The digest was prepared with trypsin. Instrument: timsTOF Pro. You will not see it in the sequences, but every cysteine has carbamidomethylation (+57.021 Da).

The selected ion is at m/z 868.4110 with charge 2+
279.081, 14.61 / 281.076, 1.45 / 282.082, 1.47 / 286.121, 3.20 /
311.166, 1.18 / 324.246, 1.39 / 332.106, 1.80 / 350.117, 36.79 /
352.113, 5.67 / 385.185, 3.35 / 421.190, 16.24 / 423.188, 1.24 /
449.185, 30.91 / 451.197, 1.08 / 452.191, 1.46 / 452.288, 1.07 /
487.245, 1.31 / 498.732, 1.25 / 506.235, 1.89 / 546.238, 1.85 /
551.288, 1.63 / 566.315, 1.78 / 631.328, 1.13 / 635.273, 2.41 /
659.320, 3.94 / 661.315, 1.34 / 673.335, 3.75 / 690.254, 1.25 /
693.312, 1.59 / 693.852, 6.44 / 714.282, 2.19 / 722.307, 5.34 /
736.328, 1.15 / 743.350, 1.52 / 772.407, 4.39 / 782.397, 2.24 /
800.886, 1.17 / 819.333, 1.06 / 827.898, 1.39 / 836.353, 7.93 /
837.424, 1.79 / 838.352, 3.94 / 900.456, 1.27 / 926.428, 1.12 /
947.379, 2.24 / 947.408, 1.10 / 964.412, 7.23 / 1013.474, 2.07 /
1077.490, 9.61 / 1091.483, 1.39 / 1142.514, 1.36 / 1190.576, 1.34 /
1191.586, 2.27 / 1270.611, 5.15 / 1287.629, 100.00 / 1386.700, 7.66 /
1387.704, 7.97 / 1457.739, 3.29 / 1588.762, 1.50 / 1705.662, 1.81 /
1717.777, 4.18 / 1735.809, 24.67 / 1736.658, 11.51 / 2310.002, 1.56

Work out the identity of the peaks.
506.235 -> y4+, 635.273 -> y5+ +E, 722.307 -> y6+ +S, 836.353 -> y7+ +N, 964.412 -> y8+ +Q, 1077.490 -> y9+ +L, 1190.576 -> y10+ +L, 1287.629 -> y11+ +P, 1386.700 -> y12+ +V, 693.852 -> y12++, 1457.739 -> y13+ +A, 1588.762 -> y14+ +M, 279.081 -> b2+ +M[Oxidation]M, 350.117 -> b3+ +A, 449.185 -> b4+ +V, 546.238 -> b5+ +P, 659.320 -> b6+ +L, 772.407 -> b7+ +L, 900.456 -> b8+ +Q, 819.333 -> y7-NH3+, 947.379 -> y8-NH3+, 1270.611 -> y11-NH3+, 286.121 -> b3-CH4SO+, 332.106 -> b3-H2O+, 385.185 -> b4-CH4SO+, 421.190 -> a4+, 631.328 -> a6+, 1735.809 -> precursor+, 1387.704 -> y12+ iso1

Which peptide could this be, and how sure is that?
M[Oxidation]MAVPLLQNSECAQK (0.95)

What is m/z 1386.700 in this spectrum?
The ion observed at m/z 1386.700 is y12+. It represents the last 12 residues (VPLLQNSECAQK), charge 1+.

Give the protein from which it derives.
Coagulation factor VIIi (f7i, A0A8D0AW39, Sander lucioperca), residues 357 to 371.

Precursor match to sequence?
The deviation from the calculated m/z of 868.4124 is -1.6 ppm.